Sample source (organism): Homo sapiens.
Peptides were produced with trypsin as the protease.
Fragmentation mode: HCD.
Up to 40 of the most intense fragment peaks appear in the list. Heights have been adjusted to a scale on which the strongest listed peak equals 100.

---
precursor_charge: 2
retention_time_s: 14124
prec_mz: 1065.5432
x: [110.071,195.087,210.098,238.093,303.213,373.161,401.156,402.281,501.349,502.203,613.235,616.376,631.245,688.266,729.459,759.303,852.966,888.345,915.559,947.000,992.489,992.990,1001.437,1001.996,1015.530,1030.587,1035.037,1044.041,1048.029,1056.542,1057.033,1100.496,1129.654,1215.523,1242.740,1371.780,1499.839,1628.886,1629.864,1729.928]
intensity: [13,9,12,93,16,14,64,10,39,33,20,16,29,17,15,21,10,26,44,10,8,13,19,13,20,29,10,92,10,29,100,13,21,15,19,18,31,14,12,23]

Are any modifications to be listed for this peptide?
Yes, the peptide bears carbamylation on the N-terminus.

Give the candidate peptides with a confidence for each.
(+43.01)-GHYTEGAELVDSVLDVVRK
Probability: 99%

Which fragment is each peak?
{"303.213": "y2+", "402.281": "y3+", "501.349": "y4+", "616.376": "y5+", "729.459": "y6+", "915.559": "y8+", "1030.587": "y9+", "1129.654": "y10+", "1242.740": "y11+", "1371.780": "y12+", "1499.839": "y14+", "1628.886": "y15+", "1729.928": "y16+", "947.000": "y17++", "1015.530": "y18++", "238.093": "b2+", "401.156": "b3+", "502.203": "b4+", "631.245": "b5+", "688.266": "b6+", "759.303": "b7+", "888.345": "b8+", "1001.437": "b9+", "1100.496": "b10+", "1215.523": "b11+", "992.489": "b18++", "613.235": "b5-H2O+", "210.098": "a2+", "373.161": "a3+", "1056.542": "precursor-H2O++", "1057.033": "precursor-NH3++", "110.071": "immonium H", "992.990": "b18++ isotope"}